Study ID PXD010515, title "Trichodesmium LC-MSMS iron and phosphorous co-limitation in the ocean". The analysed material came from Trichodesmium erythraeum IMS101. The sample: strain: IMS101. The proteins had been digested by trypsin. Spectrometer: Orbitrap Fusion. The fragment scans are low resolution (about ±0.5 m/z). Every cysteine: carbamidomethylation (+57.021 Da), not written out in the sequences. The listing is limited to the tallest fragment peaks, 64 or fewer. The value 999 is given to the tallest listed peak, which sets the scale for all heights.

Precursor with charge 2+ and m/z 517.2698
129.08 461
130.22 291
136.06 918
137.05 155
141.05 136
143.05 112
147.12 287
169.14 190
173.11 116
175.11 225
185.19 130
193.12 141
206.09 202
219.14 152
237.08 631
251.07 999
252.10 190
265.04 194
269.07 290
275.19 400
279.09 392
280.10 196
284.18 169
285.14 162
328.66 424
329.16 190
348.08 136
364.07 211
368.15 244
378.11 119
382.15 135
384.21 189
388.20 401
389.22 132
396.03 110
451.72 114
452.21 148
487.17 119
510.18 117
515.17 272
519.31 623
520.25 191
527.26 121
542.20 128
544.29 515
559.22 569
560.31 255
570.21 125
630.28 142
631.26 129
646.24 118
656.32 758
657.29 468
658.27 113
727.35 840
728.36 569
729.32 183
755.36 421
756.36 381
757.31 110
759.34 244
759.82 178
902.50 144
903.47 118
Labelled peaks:
251.07  a(2)
656.32  y(6)
519.31  y(5)
129.08  y(1)-H2O
328.66  y(6) 2+
755.36  y(7)
388.20  y(4)
275.19  y(3)
279.09  b(2)
147.12  y(1)
515.17  b(4)
759.34  b(6)
520.25  y(5) iso1
902.50  y(8)
389.22  y(4) iso1
378.11  b(3)
646.24  b(5)
451.72  y(8) 2+
ID: MFVHMIGAK (0.99)
Modifications: none; Monoisotopic mass: 1032.5249 Da; Error: +0.2 ppm; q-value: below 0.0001; Species: Trichodesmium erythraeum; Observed mass: 1032.525 Da; Residues the ladder does not order: G7-A8